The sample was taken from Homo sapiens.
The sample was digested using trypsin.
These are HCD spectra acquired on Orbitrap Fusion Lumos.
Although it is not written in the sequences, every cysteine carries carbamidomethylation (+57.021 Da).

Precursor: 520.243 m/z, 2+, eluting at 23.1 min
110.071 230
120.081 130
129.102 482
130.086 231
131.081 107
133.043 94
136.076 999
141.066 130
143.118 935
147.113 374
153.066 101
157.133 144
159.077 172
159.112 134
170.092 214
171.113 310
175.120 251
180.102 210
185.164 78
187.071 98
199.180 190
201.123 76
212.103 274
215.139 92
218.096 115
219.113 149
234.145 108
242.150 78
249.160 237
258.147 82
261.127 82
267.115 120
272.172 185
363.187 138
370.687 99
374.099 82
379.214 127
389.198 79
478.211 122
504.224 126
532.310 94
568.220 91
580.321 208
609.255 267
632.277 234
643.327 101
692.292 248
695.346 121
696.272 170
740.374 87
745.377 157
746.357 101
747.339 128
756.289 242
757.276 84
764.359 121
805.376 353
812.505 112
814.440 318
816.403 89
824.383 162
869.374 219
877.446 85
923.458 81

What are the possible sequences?
AVLM[Oxidation]MDSEK - good, 95%

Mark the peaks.
y1-18 129.102
y1-17 130.086
a2 143.118
y1 147.113
b2 171.113
y2-18 258.147
y3 363.187
y4 478.211
y5 609.255
y6-64 692.292
y6 756.289
y7-64 805.376
y7 869.374

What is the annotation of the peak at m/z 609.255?
mz=609.255; ion=y5; description=the last 5 residues (MDSEK), charge 1+

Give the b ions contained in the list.
b2.

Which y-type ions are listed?
y1, y3, y4, y5, y6 and y7.